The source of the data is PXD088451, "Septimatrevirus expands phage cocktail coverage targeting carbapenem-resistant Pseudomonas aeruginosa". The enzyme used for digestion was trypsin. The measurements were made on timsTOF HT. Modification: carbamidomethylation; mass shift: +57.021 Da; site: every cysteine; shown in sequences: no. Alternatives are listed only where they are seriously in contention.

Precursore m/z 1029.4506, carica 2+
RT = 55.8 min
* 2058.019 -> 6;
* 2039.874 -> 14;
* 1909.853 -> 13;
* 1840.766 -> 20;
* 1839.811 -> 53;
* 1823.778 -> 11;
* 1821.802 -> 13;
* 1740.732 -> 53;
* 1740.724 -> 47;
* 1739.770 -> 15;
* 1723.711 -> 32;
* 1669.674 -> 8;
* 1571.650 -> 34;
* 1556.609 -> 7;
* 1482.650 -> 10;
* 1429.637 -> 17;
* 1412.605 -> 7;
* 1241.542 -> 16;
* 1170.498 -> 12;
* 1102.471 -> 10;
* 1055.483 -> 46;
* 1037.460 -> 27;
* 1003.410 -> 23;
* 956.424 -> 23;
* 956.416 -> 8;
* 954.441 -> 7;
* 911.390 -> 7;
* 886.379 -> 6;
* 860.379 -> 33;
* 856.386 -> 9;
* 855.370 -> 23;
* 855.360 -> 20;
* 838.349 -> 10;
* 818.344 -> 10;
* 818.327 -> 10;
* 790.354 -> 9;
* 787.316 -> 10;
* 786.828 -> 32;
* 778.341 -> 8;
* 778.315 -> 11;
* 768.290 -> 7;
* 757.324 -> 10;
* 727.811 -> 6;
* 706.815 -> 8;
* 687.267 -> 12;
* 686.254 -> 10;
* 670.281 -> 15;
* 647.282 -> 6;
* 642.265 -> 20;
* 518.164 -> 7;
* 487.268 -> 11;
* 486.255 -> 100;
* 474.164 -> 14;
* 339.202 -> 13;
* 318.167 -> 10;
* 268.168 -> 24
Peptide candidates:
- CPDTPANVTVDANGCPAVAE (confident)
Mods: only the fixed ones
Chemical formula: C83H132N24O33S2
Theoretical neutral mass: 2056.8830 Da
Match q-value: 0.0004
Precursor neutral mass: 2056.887 Da
Specificity: one end was not made by the enzyme
Order not shown by the fragments: C1-T4, P5-A6, N7-V8, N13-G14, A19-E20
Assigned peaks: y3 = 318.17, y5 = 486.26, y10 = 1003.41, y11 = 1102.47, b4 = 474.16, b6 = 642.27, b8 = 855.37, b9 = 956.42, b10 = 1055.48, b11 = 1170.50, b12 = 1241.54, b14 = 1412.61, b16 = 1669.67, b17 = 1740.73, b18 = 1839.81, b8-NH3 = 838.35, b10-H2O = 1037.46, b17-NH3 = 1723.71, b18-H2O = 1821.80, int. PAVA = 339.20